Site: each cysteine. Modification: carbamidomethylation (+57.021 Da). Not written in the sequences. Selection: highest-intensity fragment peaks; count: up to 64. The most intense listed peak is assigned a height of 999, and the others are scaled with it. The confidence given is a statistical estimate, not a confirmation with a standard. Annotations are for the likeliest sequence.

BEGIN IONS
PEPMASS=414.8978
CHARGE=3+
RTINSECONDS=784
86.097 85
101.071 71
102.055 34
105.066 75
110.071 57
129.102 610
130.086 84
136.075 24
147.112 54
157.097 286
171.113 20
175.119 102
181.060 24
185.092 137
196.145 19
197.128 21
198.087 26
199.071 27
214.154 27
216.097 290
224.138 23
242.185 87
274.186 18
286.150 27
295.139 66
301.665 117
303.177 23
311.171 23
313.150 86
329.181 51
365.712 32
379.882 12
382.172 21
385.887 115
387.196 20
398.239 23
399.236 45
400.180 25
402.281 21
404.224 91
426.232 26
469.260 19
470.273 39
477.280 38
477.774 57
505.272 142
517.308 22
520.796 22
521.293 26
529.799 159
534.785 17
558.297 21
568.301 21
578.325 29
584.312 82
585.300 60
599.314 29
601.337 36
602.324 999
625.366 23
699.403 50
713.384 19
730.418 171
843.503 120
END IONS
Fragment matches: [(175.119, "y1"), (303.177, "y2"), (404.224, "y3"), (505.272, "y4"), (602.324, "y5"), (301.665, "y5++"), (730.418, "y6"), (365.712, "y6++"), (843.503, "y7"), (529.799, "y9++"), (578.325, "y10++"), (385.887, "y10+++"), (185.092, "b2"), (400.180, "b4"), (534.785, "b10++"), (286.150, "y2-NH3"), (387.196, "y3-NH3"), (584.312, "y5-H2O"), (585.300, "y5-NH3"), (477.280, "y8-H2O++"), (477.774, "y8-NH3++"), (520.796, "y9-H2O++"), (382.172, "b4-H2O"), (157.097, "a2"), (198.087, "SQ-H2O internal"), (216.097, "SQ internal"), (242.185, "LK internal"), (295.139, "PSQ-H2O internal"), (311.171, "SQL-H2O internal"), (313.150, "PSQ internal"), (329.181, "SQL internal"), (426.232, "PSQL internal"), (86.097, "imm. L/I"), (101.071, "imm. Q"), (521.293, "y9-H2O++ M+1")]
Ranked matches:
1. SPSQLKPTTQR (prob. 99%)
Mods: none
Formula: C52H91N17O18
Theoretical neutral mass: 1241.6728 Da
Error: -1.0 ppm
Explained intensity: 71%
Precursor neutral mass: 1241.672 Da

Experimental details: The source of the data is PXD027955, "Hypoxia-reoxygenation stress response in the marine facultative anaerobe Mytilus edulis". Species sampled: Mytilus edulis. Sample details: material: digestive gland mitochondria; extract: phosphoprotein enrichment; treatment: normoxic control. Digested with trypsin. Spectra from Q Exactive.